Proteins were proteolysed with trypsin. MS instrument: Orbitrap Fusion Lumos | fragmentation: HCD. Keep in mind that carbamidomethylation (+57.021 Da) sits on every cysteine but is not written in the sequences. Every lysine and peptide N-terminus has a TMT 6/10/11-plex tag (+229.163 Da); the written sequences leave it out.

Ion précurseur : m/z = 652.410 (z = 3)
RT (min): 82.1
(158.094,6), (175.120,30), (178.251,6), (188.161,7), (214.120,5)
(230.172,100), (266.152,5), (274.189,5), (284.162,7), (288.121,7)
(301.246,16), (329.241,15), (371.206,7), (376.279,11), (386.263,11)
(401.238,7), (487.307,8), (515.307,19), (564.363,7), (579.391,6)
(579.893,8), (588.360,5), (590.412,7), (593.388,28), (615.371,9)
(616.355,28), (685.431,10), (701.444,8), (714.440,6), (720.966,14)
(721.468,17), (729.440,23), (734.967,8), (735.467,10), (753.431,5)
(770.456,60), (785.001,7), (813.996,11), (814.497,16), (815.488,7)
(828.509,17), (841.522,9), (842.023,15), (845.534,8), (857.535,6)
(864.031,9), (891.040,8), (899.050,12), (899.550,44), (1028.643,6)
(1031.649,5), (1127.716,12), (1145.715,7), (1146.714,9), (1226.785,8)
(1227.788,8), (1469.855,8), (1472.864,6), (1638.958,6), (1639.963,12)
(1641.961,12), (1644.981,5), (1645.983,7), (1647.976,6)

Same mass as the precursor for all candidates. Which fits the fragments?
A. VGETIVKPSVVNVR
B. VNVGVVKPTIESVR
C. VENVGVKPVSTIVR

Option A. b and y ions with a match: 19 for A, 6 for B and 7 for C.

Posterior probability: 0.99
Explained peaks: 158.09 is y1-NH3, 175.12 is y1, 214.12 is int VN, 230.17 is tag ion, 266.15 is int PSV-H2O, 274.19 is y2, 284.16 is int PSV, 288.12 is int GET, 301.25 is a1, 329.24 is b1, 371.21 is y3-NH3, 386.26 is b2, 487.31 is y4, 515.31 is b3, 564.36 is y8^2+, 588.36 is a4, 593.39 is b7^2+, 616.36 is b4, 685.43 is b9^2+, 701.44 is a5, 720.97 is y11^2+, 721.47 is y11^2+ iso1, 729.44 is b5, 734.97 is b10^2+, 735.47 is b10^2+ iso1, 753.43 is y7-NH3, 770.46 is y7, 814.00 is y13^2+, 814.50 is y13^2+ iso1, 828.51 is b6, 841.52 is b12^2+, 842.02 is b12^2+ iso1, 1127.72 is y8, 1226.79 is y9, 1227.79 is y9 iso1